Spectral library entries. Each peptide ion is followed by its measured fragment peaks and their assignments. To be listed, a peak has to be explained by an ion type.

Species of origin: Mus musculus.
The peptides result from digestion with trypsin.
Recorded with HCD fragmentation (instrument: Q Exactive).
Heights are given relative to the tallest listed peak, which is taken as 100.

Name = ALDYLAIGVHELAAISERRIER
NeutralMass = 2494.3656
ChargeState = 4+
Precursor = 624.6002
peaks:
175.120=31 = y1
185.129=52 = b2
229.120=11 = internal LD
242.152=7 = internal AIG
249.160=19 = internal YL-CO
251.103=49 = internal DY-CO
277.156=7 = internal YL
279.098=53 = internal DY
300.156=47 = b3
348.193=6 = internal YLA
365.227=10 = y5++
392.182=44 = internal LDY
463.220=43 = b4
527.296=9 = b10++
565.329=6 = y9++
576.308=6 = b5
579.326=43 = y15+++
617.019=69 = y16+++
640.698=100 = y17+++
678.392=61 = y18+++
721.911=21 = y12++
732.746=34 = y19+++
771.092=80 = y20+++
781.429=9 = y13-H2O++
781.931=10 = y13-NH3++
790.441=52 = y13++
808.778=7 = y21+++
839.970=10 = y14++
859.477=7 = y15-H2O++
859.968=10 = y15-NH3++
868.485=97 = y15++
916.509=7 = b9
925.020=47 = y16++
952.034=7 = y17-NH3++
960.545=70 = y17++
1017.093=21 = y18++
//
Estimated confidence: 99%

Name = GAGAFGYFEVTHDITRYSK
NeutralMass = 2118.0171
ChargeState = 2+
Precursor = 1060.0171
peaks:
186.088=11 = b3
229.129=16 = a4
257.124=16 = b4
376.200=20 = a5
397.210=11 = y3
404.194=12 = b5
443.206=4 = b6-H2O
461.217=8 = b6
553.310=8 = y4
596.285=16 = a7
606.270=27 = b7-H2O
624.280=11 = b7
654.356=23 = y5
743.350=5 = a8
753.336=13 = b8-H2O
767.442=35 = y6
771.346=9 = b8
829.919=17 = y13++
858.425=44 = y14++
861.916=10 = b16++
882.479=31 = y7
900.392=10 = b9
923.444=8 = y15-NH3++
931.960=51 = y15++
943.450=23 = b17++
967.482=13 = y16++
977.966=4 = b18-H2O++
978.463=10 = b18-NH3++
986.973=27 = b18++
995.977=100 = y17++
999.459=12 = b10
1019.528=38 = y8
1051.014=83 = precursor-H2O++
1082.496=4 = b11-H2O
1100.498=4 = b11
1102.572=4 = y9-H2O
1120.578=73 = y9
1209.580=4 = a12
1219.647=51 = y10
1237.559=17 = b12
1348.690=49 = y11
1352.595=26 = b13
1465.681=14 = b14
1495.761=76 = y12
1658.813=18 = y13
1715.849=49 = y14
1862.904=16 = y15
//
Estimated confidence: 99%

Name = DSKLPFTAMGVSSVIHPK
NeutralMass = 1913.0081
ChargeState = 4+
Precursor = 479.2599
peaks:
147.114=22 = y1
175.073=15 = a2
244.166=62 = y2
260.107=14 = internal AMG
350.221=13 = internal VIH
363.215=7 = y3-H2O
381.225=34 = y3
384.225=14 = y7++
421.725=15 = b8-H2O++
426.233=26 = b4-H2O
437.251=6 = internal SVIH
444.247=41 = b4
462.271=12 = y9++
494.310=45 = y4
527.791=11 = y10++
541.298=25 = b5
593.379=25 = y5
680.408=38 = y6
688.368=19 = b6
767.442=100 = y7
771.407=15 = b7-H2O
789.417=6 = b7
860.459=7 = b8
923.531=45 = y9
//
Estimated confidence: 99%